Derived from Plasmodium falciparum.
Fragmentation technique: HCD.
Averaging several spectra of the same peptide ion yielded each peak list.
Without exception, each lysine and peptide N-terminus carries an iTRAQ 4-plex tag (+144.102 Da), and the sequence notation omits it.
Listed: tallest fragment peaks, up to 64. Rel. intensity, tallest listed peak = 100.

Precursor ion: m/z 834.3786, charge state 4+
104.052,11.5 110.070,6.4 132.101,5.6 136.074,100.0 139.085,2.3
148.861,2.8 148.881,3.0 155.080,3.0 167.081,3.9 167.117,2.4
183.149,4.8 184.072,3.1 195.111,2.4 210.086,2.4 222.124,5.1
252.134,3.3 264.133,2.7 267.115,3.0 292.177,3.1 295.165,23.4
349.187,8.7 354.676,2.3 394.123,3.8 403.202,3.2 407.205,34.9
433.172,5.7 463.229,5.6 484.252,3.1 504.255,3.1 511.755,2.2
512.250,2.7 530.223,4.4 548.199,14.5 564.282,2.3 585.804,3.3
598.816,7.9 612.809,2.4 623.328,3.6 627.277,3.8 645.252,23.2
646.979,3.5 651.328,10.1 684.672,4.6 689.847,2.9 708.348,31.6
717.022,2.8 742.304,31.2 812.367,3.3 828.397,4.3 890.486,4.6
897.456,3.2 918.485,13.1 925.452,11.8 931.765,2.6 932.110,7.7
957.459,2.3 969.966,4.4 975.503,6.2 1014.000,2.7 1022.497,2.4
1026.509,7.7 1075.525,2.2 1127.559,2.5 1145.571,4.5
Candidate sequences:
* FDPFGPIGTS(+79.97)PPGPNPDHLPPPGYDDMYL, probability 0.75
* FDPFGPIGT(+79.97)SPPGPNPDHLPPPGYDDMYL, probability 0.10
* FDPFGPIGTSPPGPNPDHLPPPGY(+79.97)DDMYL, probability 0.05
These differ only in where the modification sits.
Fragment assignments (best match): immonium M = 104.052, immonium H = 110.070, y1 = 132.101, immonium Y = 136.074, internal-GP = 155.080, internal-PP-CO = 167.117, internal-PP = 195.111, internal-PPG = 252.134, b1 = 292.177, y2 = 295.165, internal-PPGP = 349.187, internal-YDD = 394.123, b2 = 407.205, internal-PGYD = 433.172, internal-PDHL = 463.229, b3 = 504.255, internal-PPPGY = 512.250, internal-PPGYD = 530.223, internal-PGYDD = 548.199, a4 = 623.328, internal-PPPGYD = 627.277, internal-PPGYDD = 645.252, b4 = 651.328, b5 = 708.348, a7 = 890.486, b7 = 918.485, b8 = 975.503, b10-H3PO4 = 1145.571